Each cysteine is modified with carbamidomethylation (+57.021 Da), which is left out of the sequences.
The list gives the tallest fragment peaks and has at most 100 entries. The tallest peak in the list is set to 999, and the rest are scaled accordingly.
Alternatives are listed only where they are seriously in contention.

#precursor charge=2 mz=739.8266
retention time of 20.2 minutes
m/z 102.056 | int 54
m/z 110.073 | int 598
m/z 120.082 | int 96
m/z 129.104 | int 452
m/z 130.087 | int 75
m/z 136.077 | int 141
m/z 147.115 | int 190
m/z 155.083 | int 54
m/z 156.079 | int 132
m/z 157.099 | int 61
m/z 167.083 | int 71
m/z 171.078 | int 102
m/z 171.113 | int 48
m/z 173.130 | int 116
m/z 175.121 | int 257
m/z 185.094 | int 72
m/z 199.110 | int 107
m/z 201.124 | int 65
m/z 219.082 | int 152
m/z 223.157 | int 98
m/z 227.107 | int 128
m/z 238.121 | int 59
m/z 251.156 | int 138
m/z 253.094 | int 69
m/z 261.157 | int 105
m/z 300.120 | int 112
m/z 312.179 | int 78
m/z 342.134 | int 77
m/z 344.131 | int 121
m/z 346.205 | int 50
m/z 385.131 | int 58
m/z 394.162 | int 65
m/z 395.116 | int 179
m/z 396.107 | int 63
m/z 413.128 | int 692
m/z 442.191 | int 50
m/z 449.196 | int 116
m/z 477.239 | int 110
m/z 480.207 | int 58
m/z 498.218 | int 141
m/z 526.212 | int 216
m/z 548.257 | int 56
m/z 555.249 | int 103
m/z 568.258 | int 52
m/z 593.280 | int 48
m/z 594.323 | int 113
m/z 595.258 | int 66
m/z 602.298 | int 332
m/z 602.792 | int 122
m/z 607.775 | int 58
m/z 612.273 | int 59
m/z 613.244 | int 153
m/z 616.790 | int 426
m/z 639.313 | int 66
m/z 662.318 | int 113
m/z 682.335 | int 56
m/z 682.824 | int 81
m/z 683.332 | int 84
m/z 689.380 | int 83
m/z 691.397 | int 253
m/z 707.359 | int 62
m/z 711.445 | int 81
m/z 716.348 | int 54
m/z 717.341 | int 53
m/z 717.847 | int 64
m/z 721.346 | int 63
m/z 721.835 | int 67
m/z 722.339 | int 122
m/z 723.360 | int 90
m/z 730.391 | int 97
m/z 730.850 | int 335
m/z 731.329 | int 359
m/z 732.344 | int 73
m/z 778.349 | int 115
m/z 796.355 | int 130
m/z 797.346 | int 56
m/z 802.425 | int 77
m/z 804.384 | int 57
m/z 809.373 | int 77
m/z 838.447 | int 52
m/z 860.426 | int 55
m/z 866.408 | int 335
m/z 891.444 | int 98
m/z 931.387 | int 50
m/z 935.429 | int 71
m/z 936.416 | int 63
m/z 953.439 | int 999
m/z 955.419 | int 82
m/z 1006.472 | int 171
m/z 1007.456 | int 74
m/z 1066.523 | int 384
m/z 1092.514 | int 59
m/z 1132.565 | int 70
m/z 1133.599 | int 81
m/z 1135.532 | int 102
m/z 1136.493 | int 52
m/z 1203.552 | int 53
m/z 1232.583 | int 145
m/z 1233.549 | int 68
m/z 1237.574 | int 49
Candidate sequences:
- CDHLSGFNVCNR	almost certain, 99%
Theoretical neutral mass: 1477.6191 Da
Matched intensity: 38%
Bond coverage: 9 of 11
Measured neutral mass: 1477.639 Da
Specificity: one end was not made by the enzyme
Order not fixed by the main ion series: C1-D2, C10-N11
Ions assigned:
- H immonium, 110.073
- F immonium, 120.082
- y1, 175.121
- a3, 385.131
- b3-H2O, 395.116
- b3, 413.128
- y3, 449.196
- a4, 498.218
- b4, 526.212
- y4, 548.257
- y10-H2O 2+, 593.280
- y10 2+, 602.298
- b5, 613.244
- y5, 662.318
- y6, 809.373
- y7, 866.408
- b8, 931.387
- y8-H2O, 935.429
- y8-NH3, 936.416
- y8, 953.439
- y9, 1066.523

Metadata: This one is from Homo sapiens. Recorded for this sample: strain: HK-2; material: cells. The digesting enzyme was trypsin. Data were collected with HCD fragmentation on Q Exactive.